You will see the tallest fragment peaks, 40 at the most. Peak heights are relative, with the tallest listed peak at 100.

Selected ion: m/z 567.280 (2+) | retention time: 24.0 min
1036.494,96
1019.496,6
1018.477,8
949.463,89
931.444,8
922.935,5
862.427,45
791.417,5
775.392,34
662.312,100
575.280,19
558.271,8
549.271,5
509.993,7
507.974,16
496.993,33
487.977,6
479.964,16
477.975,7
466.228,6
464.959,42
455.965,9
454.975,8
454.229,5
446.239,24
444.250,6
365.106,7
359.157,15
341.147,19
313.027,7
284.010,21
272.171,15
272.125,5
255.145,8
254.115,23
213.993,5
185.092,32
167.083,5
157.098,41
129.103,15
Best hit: PSSSLSESSPR, probability 99%
Mods: none
Elemental formula: C45H76N14O20
Backbone bonds with an ion: 8 of 10
Protein match: Zinc finger C3H1 domain-containing protein (ZFC3H1, O60293)
Protein positions: 120-130
Species: Homo sapiens
Precursor neutral mass: 1132.545 Da
Stretches of unproven order: P10-R11
Marked peaks: 157.098 a2 | 167.083 b2-H2O | 185.092 b2 | 254.115 b3-H2O | 255.145 y2-NH3 | 272.125 b3 | 272.171 y2 | 341.147 b4-H2O | 359.157 b4 | 446.239 y4 | 454.229 b5-H2O | 466.228 y9-H2O²⁺ | 558.271 precursor-H2O²⁺ | 575.280 y5 | 662.312 y6 | 775.392 y7 | 862.427 y8 | 931.444 y9-H2O | 949.463 y9 | 1018.477 y10-H2O | 1036.494 y10

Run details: The sample was sourced from Homo sapiens. Precursor fragmentation: HCD.